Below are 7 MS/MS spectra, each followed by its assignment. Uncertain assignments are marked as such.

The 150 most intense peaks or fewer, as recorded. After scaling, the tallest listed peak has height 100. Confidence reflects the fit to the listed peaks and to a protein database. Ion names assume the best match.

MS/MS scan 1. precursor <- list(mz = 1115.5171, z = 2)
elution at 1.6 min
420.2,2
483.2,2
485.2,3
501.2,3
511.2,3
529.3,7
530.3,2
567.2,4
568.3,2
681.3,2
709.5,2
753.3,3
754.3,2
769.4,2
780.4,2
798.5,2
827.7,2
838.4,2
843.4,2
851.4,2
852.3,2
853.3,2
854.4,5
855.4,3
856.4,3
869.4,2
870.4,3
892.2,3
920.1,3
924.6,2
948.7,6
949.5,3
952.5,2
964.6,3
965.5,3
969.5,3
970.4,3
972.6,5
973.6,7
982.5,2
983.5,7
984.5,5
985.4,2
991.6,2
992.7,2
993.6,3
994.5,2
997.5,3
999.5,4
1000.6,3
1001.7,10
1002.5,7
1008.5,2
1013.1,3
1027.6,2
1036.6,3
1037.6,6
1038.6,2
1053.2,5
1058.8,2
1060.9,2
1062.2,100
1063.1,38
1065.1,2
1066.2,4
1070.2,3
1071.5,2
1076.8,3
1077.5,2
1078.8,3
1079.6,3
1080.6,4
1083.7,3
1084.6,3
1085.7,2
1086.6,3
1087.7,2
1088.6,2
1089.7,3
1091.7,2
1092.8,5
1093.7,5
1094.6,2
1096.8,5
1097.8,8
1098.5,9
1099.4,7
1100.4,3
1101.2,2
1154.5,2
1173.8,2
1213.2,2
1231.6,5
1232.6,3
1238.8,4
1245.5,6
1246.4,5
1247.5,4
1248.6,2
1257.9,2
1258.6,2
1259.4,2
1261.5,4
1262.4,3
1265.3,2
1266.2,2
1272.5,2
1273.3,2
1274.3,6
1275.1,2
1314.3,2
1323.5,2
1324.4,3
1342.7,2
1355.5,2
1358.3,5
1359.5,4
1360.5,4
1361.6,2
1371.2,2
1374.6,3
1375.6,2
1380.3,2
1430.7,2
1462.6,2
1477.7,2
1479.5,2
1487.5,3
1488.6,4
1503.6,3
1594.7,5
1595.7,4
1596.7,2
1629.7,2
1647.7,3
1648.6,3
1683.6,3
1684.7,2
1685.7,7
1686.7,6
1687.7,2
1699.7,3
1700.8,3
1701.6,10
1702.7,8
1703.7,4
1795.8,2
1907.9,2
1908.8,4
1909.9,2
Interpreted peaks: none made
Candidates: unassigned
Neutral mass: 2229.020 Da

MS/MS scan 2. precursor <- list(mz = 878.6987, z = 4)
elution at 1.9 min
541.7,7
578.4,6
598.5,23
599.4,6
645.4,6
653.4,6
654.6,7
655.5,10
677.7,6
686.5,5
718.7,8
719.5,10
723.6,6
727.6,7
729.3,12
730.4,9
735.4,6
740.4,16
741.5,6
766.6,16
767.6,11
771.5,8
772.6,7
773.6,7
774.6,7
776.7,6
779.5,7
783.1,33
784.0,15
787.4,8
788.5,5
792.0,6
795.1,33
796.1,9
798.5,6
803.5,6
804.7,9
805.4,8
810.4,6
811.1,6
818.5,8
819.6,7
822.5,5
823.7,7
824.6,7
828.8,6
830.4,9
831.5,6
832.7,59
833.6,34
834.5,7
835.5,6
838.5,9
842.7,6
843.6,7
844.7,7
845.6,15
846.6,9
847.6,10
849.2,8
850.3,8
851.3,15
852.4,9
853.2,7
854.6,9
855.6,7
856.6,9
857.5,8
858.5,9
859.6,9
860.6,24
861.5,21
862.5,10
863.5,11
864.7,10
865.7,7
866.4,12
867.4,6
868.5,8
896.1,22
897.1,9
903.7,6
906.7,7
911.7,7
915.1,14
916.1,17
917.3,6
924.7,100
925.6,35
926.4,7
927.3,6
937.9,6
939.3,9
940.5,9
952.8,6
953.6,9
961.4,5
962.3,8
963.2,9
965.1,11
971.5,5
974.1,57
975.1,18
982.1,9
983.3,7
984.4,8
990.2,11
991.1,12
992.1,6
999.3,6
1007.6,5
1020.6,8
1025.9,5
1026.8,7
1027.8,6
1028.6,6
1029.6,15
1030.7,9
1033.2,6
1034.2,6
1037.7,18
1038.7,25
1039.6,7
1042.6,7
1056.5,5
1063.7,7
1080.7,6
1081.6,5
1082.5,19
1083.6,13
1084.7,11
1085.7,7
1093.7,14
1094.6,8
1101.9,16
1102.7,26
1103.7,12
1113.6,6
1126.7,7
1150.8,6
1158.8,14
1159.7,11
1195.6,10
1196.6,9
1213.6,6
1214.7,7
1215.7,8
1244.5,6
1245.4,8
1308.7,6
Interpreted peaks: 598.5 is b(11)(2+) | 795.1 is y(14)(2+) | 896.1 is y(16)(2+) | 924.7 is y(17)(2+) | 974.1 is y(18)(2+) | 991.1 is b(19)(2+) | 1037.7 is y(9) | 1038.7 is y(19)(2+) | 1082.5 is b(10) | 1083.6 is b(10) isotope | 1102.7 is y(20)(2+) | 1195.6 is b(11) | 1196.6 is b(11) isotope | 1308.7 is b(12)
Candidates:
#1 ALDHQDVFGVLLQQ[Deamidated]VGTTGEIHDYSALITELK: 0.60
#2 ALDHQDVFGVLLQ[Deamidated]QVGTTGEIHDYSALITELK: 0.25
#3 ALDHQDVFGVLLQQVGTTGEIHDYSALITELK with an M+1 precursor: 0.05
Neutral mass: 3510.766 Da

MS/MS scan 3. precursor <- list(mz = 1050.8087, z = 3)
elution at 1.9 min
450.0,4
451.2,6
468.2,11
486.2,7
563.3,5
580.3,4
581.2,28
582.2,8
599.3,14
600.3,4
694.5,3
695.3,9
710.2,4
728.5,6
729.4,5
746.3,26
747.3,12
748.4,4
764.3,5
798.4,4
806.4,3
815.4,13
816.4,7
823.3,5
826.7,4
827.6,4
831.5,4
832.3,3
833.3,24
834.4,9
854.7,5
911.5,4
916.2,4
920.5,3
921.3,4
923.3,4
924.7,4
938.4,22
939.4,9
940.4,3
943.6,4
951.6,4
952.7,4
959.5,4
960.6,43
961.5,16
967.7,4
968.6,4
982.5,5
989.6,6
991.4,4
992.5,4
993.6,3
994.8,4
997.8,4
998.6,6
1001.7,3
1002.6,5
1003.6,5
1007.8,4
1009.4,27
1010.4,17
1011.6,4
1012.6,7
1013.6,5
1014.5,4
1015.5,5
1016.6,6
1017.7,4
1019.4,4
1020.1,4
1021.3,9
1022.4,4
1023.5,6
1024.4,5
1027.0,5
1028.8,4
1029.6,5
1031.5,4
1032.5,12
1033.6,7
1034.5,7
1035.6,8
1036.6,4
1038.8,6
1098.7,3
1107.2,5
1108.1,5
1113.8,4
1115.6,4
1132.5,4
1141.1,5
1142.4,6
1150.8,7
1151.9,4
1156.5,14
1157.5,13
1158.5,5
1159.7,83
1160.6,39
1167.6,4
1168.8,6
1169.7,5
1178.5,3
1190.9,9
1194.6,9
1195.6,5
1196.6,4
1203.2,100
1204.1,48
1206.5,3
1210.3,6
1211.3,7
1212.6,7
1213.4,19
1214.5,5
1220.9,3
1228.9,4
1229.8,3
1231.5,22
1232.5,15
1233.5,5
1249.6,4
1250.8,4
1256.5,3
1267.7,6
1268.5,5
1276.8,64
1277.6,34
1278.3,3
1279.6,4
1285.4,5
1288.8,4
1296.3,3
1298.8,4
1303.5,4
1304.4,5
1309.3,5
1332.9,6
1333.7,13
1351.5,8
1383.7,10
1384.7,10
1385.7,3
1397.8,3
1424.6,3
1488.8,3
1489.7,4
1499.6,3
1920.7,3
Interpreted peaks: 451.2 is y(3) | 468.2 is b(5)-18 | 486.2 is b(5) | 580.3 is y(4) | 581.2 is b(6)-18 | 582.2 is b(6)-18 isotope | 599.3 is b(6) | 600.3 is b(6) isotope | 695.3 is y(5) | 746.3 is b(7) | 747.3 is b(7) isotope | 815.4 is b(8)-18 | 816.4 is b(8)-18 isotope | 823.3 is y(6) | 833.3 is b(8) | 834.4 is b(8) isotope | 921.3 is y(7)-17 | 938.4 is y(7) | 939.4 is y(7) isotope | 960.6 is y(16)(2+) | 991.4 is y(8)-18 | 1009.4 is y(8) | 1010.4 is y(8) isotope | 1132.5 is b(11) | 1156.5 is y(9) | 1157.5 is y(9) isotope | 1159.7 is y(20)(2+) | 1203.2 is y(21)(2+) | 1231.5 is b(12) | 1232.5 is b(12) isotope | 1276.8 is y(22)(2+) | 1303.5 is y(10) | 1383.7 is y(24)(2+)
Candidates:
#1 [Acetyl]-GGDITLFSPSDVPGLYDAFFADQDEFER: 0.80
Neutral mass: 3149.404 Da

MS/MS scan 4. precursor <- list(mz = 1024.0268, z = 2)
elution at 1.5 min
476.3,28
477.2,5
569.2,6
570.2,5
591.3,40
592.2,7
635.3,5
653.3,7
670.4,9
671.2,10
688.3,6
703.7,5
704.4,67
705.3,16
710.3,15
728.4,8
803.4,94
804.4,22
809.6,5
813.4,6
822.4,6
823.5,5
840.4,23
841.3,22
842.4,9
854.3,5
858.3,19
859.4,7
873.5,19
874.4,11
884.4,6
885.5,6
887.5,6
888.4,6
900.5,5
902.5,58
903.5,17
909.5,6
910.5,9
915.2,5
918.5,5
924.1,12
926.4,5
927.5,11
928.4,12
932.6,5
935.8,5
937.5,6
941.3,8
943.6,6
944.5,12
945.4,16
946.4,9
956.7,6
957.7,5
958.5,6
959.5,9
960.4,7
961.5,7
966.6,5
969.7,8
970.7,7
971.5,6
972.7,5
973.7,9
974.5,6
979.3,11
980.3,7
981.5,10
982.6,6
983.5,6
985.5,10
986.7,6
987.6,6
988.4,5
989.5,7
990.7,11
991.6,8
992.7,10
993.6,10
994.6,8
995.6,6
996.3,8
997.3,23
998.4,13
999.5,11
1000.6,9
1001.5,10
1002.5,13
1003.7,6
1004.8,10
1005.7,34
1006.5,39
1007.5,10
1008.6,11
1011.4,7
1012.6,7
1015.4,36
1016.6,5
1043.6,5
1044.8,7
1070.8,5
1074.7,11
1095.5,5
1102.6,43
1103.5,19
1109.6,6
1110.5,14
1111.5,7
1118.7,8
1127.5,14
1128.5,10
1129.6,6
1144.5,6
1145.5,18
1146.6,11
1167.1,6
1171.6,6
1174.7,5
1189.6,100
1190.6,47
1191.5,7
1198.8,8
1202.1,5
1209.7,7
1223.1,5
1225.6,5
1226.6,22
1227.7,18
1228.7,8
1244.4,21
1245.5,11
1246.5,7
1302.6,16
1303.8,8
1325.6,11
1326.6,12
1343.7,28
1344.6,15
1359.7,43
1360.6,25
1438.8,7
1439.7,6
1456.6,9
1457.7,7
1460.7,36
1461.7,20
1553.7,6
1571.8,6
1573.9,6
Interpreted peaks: 476.3 is y(4) | 477.2 is y(4) isotope | 569.2 is b(5)-18 | 591.3 is y(5) | 592.2 is y(5) isotope | 670.4 is b(6)-18 | 671.2 is b(6)-17 | 688.3 is b(6) | 704.4 is y(6) | 705.3 is y(6) isotope | 728.4 is b(7)-17 | 803.4 is y(7) | 804.4 is y(7) isotope | 840.4 is b(8)-18 | 858.3 is b(8) | 859.4 is b(8) isotope | 884.4 is y(8)-18 | 885.5 is y(8)-17 | 902.5 is y(8) | 903.5 is y(8) isotope | 927.5 is b(9)-18 | 928.4 is b(9)-17 | 945.4 is b(9) | 946.4 is b(9) isotope | 1102.6 is y(10) | 1103.5 is y(10) isotope | 1127.5 is b(11)-18 | 1145.5 is b(11) | 1146.6 is b(11) isotope | 1171.6 is y(11)-18 | 1189.6 is y(11) | 1190.6 is y(11) isotope | 1226.6 is b(12)-18 | 1227.7 is b(12)-18 isotope | 1244.4 is b(12) | 1245.5 is b(12) isotope | 1302.6 is y(12) | 1303.8 is y(12) isotope | 1325.6 is b(13)-18 | 1326.6 is b(13)-17 | 1343.7 is b(13) | 1344.6 is b(13) isotope | 1359.7 is y(13) | 1360.6 is y(13) isotope | 1438.8 is b(14)-18 | 1456.6 is b(14) | 1457.7 is b(14) isotope | 1460.7 is y(14) | 1461.7 is y(14) isotope | 1553.7 is b(15)-18 | 1571.8 is b(15) | 1573.9 is y(15)
Candidates:
#1 QTDELTGLSSLVVLDSAE[Methyl]R: 0.85
Formula: C86H147N23O34
Backbone bonds with an ion: 11 of 18
Neutral mass: 2046.039 Da
Stretches of unproven order: Q1-E4, S10-L11, S16-R19

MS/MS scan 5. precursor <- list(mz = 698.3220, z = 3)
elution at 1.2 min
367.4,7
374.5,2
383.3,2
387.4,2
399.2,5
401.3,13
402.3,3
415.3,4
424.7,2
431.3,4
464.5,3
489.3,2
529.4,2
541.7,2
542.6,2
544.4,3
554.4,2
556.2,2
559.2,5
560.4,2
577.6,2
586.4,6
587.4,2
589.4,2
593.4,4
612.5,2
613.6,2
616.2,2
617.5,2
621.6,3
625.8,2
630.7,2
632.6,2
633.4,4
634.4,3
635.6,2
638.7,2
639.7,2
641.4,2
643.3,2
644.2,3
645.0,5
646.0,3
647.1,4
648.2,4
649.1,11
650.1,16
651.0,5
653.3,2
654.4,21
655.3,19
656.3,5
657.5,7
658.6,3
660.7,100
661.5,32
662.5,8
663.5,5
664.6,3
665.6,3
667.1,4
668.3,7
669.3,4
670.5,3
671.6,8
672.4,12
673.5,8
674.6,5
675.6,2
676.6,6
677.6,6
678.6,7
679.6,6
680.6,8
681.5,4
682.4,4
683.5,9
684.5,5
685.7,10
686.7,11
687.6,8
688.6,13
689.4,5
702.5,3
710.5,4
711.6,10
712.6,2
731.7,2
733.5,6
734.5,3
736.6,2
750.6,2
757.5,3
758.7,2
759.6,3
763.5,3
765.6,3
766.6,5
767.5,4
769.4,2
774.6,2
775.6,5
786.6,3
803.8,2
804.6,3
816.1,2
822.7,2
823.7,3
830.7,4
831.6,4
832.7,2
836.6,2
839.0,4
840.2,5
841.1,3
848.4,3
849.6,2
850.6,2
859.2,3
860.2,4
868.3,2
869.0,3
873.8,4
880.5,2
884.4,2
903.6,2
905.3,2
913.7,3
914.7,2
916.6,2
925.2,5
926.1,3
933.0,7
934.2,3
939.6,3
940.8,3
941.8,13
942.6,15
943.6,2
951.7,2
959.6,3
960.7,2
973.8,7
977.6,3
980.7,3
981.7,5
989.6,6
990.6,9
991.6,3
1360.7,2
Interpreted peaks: 401.3 is y(3) | 402.3 is y(3) isotope | 415.3 is b(4) | 586.4 is y(5) | 587.4 is y(5) isotope | 654.4 is b(6)-18 or y(10)-17(2+) | 660.7 is y(16)(3+) | 672.4 is b(6) | 711.6 is y(11)(2+) | 733.5 is y(6) | 734.5 is y(6) isotope | 769.4 is b(7) | 848.4 is y(7) | 941.8 is y(15)(2+) | 990.6 is y(16)(2+)
Candidates:
#1 IPGFEQPW[Dioxidation]EEDFGKPER: 0.85
Formula: C95H133N23O31
Backbone bonds with an ion: 9 of 16
Neutral mass: 2091.944 Da
Stretches of unproven order: G3-F4, E5-Q6, W8-E10, G13-K14, P15-R17

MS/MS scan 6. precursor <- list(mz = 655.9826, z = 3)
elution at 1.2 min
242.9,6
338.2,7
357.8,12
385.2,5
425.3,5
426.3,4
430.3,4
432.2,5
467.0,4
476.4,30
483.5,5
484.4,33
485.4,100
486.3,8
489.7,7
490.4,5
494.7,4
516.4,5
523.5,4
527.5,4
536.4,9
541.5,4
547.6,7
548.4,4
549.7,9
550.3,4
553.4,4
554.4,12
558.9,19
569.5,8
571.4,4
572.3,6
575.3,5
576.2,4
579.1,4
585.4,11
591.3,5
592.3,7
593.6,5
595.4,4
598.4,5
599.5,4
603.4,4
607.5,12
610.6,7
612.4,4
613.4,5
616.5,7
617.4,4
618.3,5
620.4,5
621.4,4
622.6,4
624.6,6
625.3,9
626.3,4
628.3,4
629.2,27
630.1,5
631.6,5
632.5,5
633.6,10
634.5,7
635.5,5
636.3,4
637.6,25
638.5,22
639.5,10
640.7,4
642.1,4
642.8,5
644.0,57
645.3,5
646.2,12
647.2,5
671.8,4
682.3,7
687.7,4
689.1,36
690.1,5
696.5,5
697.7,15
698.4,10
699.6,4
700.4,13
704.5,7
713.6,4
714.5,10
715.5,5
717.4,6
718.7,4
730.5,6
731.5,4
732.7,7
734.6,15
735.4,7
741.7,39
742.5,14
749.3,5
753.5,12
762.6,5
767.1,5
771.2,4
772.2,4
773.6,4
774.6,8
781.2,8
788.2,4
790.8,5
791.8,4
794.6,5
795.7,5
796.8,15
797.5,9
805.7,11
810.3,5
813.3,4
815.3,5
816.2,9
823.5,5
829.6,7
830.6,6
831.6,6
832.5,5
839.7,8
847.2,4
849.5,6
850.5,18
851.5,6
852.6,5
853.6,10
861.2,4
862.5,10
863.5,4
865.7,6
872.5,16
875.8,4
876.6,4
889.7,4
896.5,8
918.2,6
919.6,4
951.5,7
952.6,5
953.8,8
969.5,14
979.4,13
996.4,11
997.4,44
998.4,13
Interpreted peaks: 476.4 is y(9)-18(2+) | 484.4 is y(4) | 485.4 is y(9)(2+) | 554.4 is b(5)-18 | 558.9 is y(10)(2+) | 572.3 is b(5) | 585.4 is y(5) | 607.5 is y(11)-18(2+) | 689.1 is y(12)-18(2+) | 697.7 is y(12)(2+) | 700.4 is y(6) | 741.7 is b(13)(2+) | 753.5 is y(13)-18(2+) | 850.5 is b(7) | 851.5 is b(7) isotope | 853.6 is y(15)-18(2+) | 862.5 is y(15)(2+) | 872.5 is y(8) | 969.5 is y(9) | 979.4 is b(8)-18 | 997.4 is b(8) | 998.4 is b(8) isotope
Candidates:
#1 ELLSQ[Deamidated]YDFPGDDTPIVR: 0.98
Formula: C88H132N20O31
Backbone bonds with an ion: 8 of 16
Neutral mass: 1964.926 Da
Stretches of unproven order: E1-L2, L3-Q5, Y6-D7, G10-D11, P14-R17

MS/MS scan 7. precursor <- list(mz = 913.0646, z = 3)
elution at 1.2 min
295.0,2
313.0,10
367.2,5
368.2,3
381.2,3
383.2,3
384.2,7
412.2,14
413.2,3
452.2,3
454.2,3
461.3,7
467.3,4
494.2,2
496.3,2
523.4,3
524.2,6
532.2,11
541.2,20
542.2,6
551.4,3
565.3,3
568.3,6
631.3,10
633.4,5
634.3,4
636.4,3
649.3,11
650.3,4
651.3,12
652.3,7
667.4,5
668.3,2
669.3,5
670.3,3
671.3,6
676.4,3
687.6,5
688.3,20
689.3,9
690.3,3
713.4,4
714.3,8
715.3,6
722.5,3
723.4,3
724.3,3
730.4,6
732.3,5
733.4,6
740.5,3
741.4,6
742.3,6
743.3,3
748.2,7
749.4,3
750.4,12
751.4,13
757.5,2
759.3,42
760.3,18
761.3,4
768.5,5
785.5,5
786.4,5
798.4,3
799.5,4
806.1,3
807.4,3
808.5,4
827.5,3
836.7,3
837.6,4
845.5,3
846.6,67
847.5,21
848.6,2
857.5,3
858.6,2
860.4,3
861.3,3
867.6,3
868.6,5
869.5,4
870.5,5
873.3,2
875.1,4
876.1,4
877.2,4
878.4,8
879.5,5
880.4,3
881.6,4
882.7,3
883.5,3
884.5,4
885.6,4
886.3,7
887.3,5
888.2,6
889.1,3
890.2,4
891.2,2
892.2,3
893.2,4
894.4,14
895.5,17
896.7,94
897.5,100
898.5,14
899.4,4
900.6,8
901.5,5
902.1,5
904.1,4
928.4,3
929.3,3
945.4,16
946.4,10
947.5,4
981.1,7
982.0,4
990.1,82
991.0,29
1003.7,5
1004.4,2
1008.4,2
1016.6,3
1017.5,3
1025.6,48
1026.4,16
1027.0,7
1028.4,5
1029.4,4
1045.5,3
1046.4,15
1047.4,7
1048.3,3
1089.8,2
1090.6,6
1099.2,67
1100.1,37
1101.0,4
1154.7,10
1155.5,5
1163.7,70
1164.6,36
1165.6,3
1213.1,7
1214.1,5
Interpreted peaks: 313.0 is b(3) | 412.2 is b(4) | 413.2 is b(4) isotope | 494.2 is y(4) | 532.2 is y(14)(3+) | 541.2 is b(5) | 542.2 is b(5) isotope | 688.3 is b(6) | 689.3 is b(6) isotope | 714.3 is y(6) | 759.3 is b(7) | 760.3 is b(7) isotope | 846.6 is y(15)(2+) | 886.3 is y(8) | 887.3 is y(8) isotope | 896.7 is y(16)(2+) | 945.4 is b(8) | 946.4 is b(8) isotope | 990.1 is y(17)(2+) | 1025.6 is y(18)(2+) | 1046.4 is b(9) | 1047.4 is b(9) isotope | 1099.2 is y(19)(2+) | 1154.7 is y(20)-18(2+) | 1163.7 is y(20)(2+)
Candidates:
#1 [Delta:H(2)C(2)]-DGNVEFAWTPNENHDVTAGYGFDR: 0.90
Backbone bonds with an ion: 11 of 23
Neutral mass: 2736.172 Da
Stretches of unproven order: D1-N3, N11-V16, T17-A18, G19-Y20, G21-R24

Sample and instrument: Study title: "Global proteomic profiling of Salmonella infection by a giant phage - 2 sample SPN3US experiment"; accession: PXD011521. Proteolysis was carried out with trypsin. The peptides were measured on LTQ Orbitrap Velos. The fragment scans are low resolution (about ±0.5 m/z).